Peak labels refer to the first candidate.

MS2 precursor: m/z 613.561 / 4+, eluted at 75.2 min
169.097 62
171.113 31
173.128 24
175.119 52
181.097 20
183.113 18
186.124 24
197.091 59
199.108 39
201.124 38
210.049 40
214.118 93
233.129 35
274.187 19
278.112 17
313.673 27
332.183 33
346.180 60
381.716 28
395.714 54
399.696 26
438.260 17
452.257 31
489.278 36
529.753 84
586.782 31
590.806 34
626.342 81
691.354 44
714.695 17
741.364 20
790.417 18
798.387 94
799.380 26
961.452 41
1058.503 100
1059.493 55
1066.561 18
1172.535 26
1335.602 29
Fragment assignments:
175.119 → y1
274.187 → y2
489.278 → y4
626.342 → y5
313.673 → y5 2+
741.364 → y6
798.387 → y7
399.696 → y7 2+
961.452 → y8
1058.503 → y9
529.753 → y9 2+
1172.535 → y10
586.782 → y10 2+
1335.602 → y11
214.118 → b2
197.091 → b2-NH3
186.124 → a2
171.113 → internal PT-CO
173.128 → internal TV-CO
181.097 → internal PT-H2O
183.113 → internal TV-H2O
199.108 → internal PT
201.124 → internal TV
278.112 → internal YN
691.354 → internal PTVQQH
Call: VNPTVQQHVIYNPYGDHQSVR (high)
Formula: C108H163N33O33
Intensity explained: 67%
Bonds covered: 11 of 20
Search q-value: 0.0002

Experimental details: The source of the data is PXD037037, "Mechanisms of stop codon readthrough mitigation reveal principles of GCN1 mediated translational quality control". Species in the dataset: Caenorhabditis elegans and Homo sapiens. The digestion used trypsin. Which instrument and fragmentation? Q Exactive HF and HCD.